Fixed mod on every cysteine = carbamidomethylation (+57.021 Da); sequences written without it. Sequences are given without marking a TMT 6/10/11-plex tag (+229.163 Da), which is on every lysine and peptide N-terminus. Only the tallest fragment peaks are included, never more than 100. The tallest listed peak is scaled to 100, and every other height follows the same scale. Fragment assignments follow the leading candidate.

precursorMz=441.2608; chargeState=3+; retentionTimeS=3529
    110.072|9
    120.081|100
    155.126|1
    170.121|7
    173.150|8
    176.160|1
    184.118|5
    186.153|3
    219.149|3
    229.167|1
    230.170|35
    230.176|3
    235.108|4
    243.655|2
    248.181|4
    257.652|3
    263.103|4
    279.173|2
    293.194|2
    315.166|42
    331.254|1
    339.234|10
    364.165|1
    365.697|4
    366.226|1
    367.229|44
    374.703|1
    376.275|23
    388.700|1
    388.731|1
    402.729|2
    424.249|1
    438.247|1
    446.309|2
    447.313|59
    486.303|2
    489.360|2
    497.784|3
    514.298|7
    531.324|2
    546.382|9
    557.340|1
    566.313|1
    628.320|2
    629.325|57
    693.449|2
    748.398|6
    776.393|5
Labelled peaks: y1+ +K = 376.275, y2+ +A = 447.313, y3+ +V = 546.382, y4+ +F = 693.449, b1+ +H = 367.229, b1++ = 184.118, b2+ +F = 514.298, b2++ = 257.652, b3+ +D = 629.325, b3++ = 315.166, b4+ +F = 776.393, b4++ = 388.700, a1+ = 339.234, a2+ = 486.303, a4+ = 748.398, int FD-CO = 235.108, int FD = 263.103, H immonium = 110.072, F immonium = 120.081, cleaved tag = 230.170
What it could be:
1. HFDFVAK (confidence 0.99)
Modified residues: only the fixed ones
Theoretical neutral mass: 1320.7596 Da
Precursor mass error: +0.7 ppm
Matched intensity: 87%
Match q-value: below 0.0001
Neutral mass: 1320.761 Da

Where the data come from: The origin of the sample is Homo sapiens. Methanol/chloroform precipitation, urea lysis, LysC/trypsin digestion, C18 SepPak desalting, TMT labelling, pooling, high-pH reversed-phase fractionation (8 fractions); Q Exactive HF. Conditions of this sample: run type: fraction series; material: cells; fraction: 6. Digestion protease: trypsin. Spectra were recorded on Q Exactive HF using HCD fragmentation.